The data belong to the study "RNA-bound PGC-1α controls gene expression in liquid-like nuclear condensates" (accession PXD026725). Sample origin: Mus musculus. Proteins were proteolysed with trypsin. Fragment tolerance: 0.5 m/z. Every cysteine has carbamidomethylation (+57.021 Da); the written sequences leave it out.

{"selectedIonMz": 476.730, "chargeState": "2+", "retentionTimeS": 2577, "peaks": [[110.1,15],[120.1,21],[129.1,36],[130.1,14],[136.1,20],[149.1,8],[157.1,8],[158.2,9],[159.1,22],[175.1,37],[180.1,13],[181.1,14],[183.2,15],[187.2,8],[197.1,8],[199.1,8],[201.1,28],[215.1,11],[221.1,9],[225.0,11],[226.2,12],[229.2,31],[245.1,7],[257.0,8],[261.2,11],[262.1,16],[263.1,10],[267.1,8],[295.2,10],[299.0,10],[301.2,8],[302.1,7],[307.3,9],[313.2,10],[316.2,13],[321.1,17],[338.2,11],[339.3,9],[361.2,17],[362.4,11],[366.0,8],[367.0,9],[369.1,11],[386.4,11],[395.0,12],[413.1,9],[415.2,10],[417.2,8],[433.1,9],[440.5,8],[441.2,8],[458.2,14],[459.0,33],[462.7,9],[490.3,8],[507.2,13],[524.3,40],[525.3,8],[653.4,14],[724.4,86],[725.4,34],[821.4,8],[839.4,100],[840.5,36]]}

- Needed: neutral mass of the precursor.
  Neutral mass = 2 × (m/z − 1.00728) = 951.445 Da.

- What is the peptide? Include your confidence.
  IDAEWYR
Estimated confidence: 0.99
Close rivals: nothing close

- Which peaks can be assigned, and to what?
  {"imm. Y": 136.1, "y1-H2O": 157.1, "y1-NH3": 158.2, "imm. W": 159.1, "y1": 175.1, "a2": 201.1, "b2": 229.2, "y2": 338.2, "y3-NH3": 507.2, "y3": 524.3, "y3 isotope": 525.3, "y4": 653.4, "y5": 724.4, "y5 isotope": 725.4, "y6-H2O": 821.4, "y6": 839.4, "y6 isotope": 840.5}